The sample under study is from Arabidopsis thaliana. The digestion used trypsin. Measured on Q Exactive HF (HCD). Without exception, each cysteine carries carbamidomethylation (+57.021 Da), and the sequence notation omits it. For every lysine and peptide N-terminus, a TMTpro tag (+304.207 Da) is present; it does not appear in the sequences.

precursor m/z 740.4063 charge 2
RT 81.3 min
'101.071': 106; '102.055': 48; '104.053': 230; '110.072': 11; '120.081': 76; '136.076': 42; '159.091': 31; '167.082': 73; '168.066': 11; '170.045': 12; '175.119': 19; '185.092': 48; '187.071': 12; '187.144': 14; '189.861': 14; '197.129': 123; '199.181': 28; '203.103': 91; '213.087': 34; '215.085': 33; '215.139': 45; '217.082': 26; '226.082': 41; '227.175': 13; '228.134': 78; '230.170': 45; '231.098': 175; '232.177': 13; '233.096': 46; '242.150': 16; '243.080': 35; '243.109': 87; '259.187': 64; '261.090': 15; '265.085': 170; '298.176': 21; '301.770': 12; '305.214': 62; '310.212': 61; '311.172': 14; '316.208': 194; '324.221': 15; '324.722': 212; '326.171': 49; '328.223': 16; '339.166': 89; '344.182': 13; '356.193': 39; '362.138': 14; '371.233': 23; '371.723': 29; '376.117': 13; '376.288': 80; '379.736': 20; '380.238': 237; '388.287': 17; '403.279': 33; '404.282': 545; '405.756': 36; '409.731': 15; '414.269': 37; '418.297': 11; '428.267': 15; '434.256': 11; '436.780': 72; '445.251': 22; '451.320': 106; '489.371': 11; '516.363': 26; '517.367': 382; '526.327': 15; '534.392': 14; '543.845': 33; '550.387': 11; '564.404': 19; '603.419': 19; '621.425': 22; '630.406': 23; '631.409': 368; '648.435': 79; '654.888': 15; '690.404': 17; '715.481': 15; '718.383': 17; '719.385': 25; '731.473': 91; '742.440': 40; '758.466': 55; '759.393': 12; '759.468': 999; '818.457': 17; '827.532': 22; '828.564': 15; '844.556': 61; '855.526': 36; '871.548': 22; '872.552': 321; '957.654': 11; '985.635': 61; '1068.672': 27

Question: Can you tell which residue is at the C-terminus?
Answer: Aspartate (D)

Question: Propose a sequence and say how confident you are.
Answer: VLNQLLTEMD [99%]

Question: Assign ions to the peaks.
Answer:
265.085 y2
404.282 b1
517.367 b2
631.409 b3
759.468 b4
872.552 b5
985.635 b6
376.117 y3-H2O
742.440 b4-NH3
855.526 b5-NH3
1068.672 b7-H2O
376.288 a1
489.371 a2
603.419 a3
731.473 a4
844.556 a5
187.144 int. LT-CO
197.129 int. LT-H2O
199.181 int. LL-CO
203.103 int. TE-CO
213.087 int. TE-H2O
215.139 int. LT
227.175 int. LL
228.134 int. LN
231.098 int. TE
233.096 int. EM-CO
242.150 int. QL
243.080 int. EM-H2O
243.109 int. NQ
261.090 int. EM
310.212 int. LLT-H2O
326.171 int. LTE-H2O
328.223 int. LLT
344.182 int. LTE
356.193 int. LNQ
362.138 int. TEM
101.071 Imm-Q
102.055 Imm-E
104.053 Imm-M
305.214 cleaved tag

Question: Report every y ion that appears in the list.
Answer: y2.